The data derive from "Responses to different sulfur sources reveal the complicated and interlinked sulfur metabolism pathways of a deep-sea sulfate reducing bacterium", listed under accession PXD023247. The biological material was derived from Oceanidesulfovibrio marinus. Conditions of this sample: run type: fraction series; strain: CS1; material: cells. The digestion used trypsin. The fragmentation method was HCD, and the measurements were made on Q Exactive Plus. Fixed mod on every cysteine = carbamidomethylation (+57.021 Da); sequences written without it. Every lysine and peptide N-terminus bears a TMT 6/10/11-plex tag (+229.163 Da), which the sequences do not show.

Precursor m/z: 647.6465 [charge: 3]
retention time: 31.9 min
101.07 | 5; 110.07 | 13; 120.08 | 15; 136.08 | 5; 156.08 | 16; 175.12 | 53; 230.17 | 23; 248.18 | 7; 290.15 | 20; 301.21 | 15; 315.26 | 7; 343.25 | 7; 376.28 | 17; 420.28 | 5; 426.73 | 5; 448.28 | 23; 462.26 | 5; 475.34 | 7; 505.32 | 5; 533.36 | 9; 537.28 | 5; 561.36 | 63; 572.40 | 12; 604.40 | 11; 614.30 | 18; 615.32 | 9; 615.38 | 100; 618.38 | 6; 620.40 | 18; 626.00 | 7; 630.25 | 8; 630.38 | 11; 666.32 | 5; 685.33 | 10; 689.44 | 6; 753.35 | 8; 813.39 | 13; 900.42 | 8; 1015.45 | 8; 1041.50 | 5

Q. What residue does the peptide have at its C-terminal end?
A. R = arginine.

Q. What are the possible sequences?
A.
1. PGDDAQLDFSEQAYR: secure

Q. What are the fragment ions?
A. 101.07: imm(Q), 120.08: imm(F), 136.08: imm(Y), 175.12: y(1), 230.17: whole tag, 537.28: y(4), 614.30: b(4), 666.32: y(5), 685.33: b(5), 753.35: y(6), 813.39: b(6), 900.42: y(7), 1015.45: y(8), 1041.50: b(8)

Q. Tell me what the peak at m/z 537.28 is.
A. m/z 537.28 = y(4); the last 4 residues (QAYR), charge 1+.

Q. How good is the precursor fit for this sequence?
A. The calculated m/z equals 647.6444; accordingly, the error equals +3.2 ppm.

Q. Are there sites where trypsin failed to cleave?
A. Zero.